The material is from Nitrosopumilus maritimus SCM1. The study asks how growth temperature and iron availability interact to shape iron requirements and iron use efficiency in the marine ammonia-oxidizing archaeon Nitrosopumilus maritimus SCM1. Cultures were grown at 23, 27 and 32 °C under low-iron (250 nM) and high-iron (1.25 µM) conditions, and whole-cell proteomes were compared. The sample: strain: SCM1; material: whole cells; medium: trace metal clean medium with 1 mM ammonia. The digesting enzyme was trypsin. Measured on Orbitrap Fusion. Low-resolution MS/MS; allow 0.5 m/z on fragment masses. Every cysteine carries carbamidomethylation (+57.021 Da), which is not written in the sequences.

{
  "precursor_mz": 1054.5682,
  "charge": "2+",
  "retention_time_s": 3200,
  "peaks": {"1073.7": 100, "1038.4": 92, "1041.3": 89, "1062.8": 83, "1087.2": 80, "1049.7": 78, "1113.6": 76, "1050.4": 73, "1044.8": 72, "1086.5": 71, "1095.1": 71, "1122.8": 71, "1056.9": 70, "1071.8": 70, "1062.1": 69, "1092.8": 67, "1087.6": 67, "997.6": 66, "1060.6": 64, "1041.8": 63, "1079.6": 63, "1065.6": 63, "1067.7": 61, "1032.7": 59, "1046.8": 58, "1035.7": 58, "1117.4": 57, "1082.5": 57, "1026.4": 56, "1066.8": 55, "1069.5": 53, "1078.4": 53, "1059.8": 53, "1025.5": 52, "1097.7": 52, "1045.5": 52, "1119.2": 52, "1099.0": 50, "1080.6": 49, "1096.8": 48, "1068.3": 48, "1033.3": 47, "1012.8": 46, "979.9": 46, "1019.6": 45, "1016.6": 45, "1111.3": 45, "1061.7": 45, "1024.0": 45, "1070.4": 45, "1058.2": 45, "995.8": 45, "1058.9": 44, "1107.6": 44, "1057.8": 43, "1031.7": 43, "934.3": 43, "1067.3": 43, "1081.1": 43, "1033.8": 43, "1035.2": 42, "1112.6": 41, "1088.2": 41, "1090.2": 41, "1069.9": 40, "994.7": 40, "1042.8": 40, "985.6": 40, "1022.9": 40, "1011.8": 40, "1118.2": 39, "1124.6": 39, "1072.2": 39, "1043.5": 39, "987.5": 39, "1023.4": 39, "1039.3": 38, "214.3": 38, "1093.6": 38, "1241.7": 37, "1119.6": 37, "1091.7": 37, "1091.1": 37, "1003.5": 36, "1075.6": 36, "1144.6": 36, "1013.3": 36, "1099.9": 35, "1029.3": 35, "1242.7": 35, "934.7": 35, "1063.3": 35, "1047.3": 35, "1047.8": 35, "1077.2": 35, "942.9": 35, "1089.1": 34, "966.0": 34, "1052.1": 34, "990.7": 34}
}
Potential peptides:
#1 QIPLTSNLSLVEGDLFFSK, 90%
Mods: none
Mass error: +0.8 ppm
Share of listed intensity explained: 6%
Bonds covered: 2 of 18
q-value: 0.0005
Taxon: Nitrosopumilus maritimus
Measured neutral mass: 2107.122 Da
Peak annotations: a2+ = 214.3; y9+ = 1041.8; y9+ isotope = 1042.8; b10+ = 1067.7; y11+ = 1241.7; y11+ isotope = 1242.7